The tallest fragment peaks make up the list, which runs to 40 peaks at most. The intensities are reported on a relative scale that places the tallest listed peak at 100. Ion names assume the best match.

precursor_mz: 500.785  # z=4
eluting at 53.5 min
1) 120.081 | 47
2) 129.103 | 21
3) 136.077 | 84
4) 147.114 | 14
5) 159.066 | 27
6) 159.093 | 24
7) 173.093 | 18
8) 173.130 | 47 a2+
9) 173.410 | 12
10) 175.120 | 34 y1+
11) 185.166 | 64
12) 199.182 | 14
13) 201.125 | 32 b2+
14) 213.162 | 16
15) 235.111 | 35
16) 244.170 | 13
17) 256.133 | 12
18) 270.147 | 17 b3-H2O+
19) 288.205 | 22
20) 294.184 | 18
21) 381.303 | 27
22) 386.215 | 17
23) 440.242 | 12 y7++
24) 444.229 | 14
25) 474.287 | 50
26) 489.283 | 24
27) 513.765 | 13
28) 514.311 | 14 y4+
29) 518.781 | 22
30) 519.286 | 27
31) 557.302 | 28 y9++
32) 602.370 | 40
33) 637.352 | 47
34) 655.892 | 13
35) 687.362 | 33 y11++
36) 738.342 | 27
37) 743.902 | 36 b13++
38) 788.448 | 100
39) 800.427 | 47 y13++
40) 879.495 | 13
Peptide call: LSSLIILM(ox)PHHVEPLER, 90%
Calculated monoisotopic mass: 1999.0925 Da | Explained intensity: 25% | Backbone bonds with an ion: 7 of 16 | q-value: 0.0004 | Measured neutral mass: 1999.111 Da | Stretches of unproven order: L1-S2, S3-L4, L7-M8, P9-H10, H11-E13, P14-E16

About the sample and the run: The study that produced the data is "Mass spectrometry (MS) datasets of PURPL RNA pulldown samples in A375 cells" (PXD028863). Species: Homo sapiens. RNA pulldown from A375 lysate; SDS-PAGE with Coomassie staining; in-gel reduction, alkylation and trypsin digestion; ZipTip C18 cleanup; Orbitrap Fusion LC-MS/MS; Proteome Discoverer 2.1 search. Sample details: strain: A375; material: cell lysate; treatment: RNA pulldown bait EGFP RNA (control); extract: RNA pulldown, in-gel trypsin digest. Proteolysis was carried out with trypsin. Note that the data were acquired on Orbitrap Fusion with HCD fragmentation.